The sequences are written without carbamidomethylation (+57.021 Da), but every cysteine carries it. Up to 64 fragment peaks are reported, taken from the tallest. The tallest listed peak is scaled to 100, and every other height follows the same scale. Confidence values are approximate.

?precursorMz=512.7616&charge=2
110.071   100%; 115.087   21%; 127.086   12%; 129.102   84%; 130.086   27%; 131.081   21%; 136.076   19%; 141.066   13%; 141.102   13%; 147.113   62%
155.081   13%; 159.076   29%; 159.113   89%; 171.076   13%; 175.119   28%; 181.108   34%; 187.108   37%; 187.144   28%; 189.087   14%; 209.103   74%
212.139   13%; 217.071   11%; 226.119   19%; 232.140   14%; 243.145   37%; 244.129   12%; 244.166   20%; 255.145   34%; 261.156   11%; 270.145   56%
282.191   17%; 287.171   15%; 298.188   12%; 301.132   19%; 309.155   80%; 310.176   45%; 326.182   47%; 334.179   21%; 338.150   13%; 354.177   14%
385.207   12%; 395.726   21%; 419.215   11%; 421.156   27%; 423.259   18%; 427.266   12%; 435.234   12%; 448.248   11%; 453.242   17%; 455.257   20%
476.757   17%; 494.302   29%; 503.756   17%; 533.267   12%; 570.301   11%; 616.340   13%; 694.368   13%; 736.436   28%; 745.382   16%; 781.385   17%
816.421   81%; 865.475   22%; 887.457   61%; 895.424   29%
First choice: HAAEEALQR [99%]
Mods: none
Formula: C42H69N15O15
Precursor mass error: -1.1 ppm
Share of listed intensity explained: 24%
Bonds covered: 5 of 8
Species: Phaffia rhodozyma
Measured neutral mass: 1023.509 Da
Stretches of unproven order: E5-Q8
Assignments:
110.07: imm H
816.42: y7
209.10: b2
887.46: y8
181.11: a2
175.12: y1
503.76: prec-H2O^2
745.38: y6
616.34: y5

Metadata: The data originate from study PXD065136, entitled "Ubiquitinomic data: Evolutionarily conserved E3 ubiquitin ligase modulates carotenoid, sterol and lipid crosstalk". Taxonomy: Phaffia rhodozyma. Sample conditions: strain: CBS 6938; material: cells; time: 12 h culture; extract: K-ε-GG ubiquitin remnant peptide enrichment. Digestion of the proteins employed trypsin. Run on Q Exactive HF-X, fragmented with HCD.